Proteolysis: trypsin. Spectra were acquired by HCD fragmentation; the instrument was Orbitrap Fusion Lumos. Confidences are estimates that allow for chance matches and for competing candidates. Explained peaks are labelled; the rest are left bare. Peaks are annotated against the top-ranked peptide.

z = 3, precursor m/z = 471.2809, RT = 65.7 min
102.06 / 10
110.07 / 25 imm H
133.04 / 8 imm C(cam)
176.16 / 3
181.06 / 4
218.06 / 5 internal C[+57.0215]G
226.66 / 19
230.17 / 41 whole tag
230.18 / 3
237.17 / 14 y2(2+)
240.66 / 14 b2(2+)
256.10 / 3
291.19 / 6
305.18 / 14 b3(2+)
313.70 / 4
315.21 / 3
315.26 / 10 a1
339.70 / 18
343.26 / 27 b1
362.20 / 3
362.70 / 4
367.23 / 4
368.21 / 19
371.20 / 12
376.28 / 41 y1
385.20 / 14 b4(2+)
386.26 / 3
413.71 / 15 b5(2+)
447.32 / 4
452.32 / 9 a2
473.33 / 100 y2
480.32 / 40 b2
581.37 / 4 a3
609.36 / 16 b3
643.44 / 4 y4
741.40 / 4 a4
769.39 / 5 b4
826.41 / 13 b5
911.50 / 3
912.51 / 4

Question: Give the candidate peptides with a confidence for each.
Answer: [+229.1629]-LHQ[+0.9840]C[+57.0215]GLPK[+229.1629]
Chance of being right: 0.99
Runners-up: nothing close